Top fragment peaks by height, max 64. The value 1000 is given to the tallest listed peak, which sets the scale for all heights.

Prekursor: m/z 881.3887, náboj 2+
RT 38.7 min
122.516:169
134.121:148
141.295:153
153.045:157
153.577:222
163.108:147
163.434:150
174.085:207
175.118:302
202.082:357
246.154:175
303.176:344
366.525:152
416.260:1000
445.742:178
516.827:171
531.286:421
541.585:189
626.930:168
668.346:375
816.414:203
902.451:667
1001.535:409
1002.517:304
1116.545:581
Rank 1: NSSDNQDVSFHDLGAR (very strong, 99%)
Error: -4.9 ppm; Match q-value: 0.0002; Source protein: Putative Lipoprotein, TraT related (NITMOv2_4833, A0A0K2GJT5); Observed mass: 1760.763 Da; Stretches of unproven order: N1-S2, S3-Q6, D7-V8, S9-F10
Peak assignments: y4 at 416.260; y8 at 902.451; y10 at 1116.545; y5 at 531.286; y6 at 668.346; b2 at 202.082; y3 at 303.176; y1 at 175.118; a2 at 174.085; y2 at 246.154

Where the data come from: Organism of origin: Nitrospira moscoviensis. Sample details: run type: fraction series; strain: M-1; genome: NZ_CP011801.1; material: cells; medium: NOB mineral salts medium with nitrite; setting: membrane bioreactor, steady state; extract: soluble protein fraction, high pH reversed-phase fractionated; fraction: high pH fraction 2. The enzyme used for digestion was trypsin. Spectra from Q Exactive.